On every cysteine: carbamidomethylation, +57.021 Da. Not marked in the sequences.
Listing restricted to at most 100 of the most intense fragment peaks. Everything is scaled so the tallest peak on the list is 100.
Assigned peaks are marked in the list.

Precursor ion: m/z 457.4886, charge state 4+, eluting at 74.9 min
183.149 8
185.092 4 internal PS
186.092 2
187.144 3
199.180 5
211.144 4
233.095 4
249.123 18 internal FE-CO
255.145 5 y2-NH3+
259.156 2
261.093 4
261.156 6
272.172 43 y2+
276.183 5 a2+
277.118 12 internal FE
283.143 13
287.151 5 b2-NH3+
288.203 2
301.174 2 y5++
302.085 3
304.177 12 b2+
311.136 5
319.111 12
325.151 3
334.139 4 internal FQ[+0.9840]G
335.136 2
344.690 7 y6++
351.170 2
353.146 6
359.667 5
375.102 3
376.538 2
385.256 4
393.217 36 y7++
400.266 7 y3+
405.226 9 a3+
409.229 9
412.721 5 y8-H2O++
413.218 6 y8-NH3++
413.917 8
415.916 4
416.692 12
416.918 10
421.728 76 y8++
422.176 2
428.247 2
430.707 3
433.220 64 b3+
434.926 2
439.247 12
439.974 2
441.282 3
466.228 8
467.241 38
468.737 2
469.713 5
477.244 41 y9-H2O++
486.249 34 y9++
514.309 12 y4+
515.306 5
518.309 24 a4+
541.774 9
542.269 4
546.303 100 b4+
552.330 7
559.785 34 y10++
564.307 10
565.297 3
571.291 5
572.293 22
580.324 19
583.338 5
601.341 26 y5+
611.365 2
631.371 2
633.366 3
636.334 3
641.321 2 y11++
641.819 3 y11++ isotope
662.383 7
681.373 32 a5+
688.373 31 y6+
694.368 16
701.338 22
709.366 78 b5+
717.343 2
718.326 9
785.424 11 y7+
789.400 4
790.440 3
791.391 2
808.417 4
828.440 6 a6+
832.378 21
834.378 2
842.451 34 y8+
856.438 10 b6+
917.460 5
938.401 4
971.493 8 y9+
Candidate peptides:
#1 RFELYFQ[+0.9840]GPSSNKPR (0.99)
Elemental formula: C83H123N23O24
Calculated monoisotopic mass: 1825.9111 Da
Error: +7.7 ppm
Backbone bonds with an ion: 12 of 14
Protein match: DNA replication licensing factor MCM7 (MCM7, P33993)
Location: 133-147
Protein's organism: Homo sapiens

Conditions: The sample was sourced from Homo sapiens. Recorded for this sample: run type: fraction series; material: cell lysate tryptic digest; method: 2D SCX-RP UHPLC-MS/MS, long gradients; fraction: SCX 500 mM salt step. Digestion of the proteins employed trypsin. The method of fragmentation was HCD.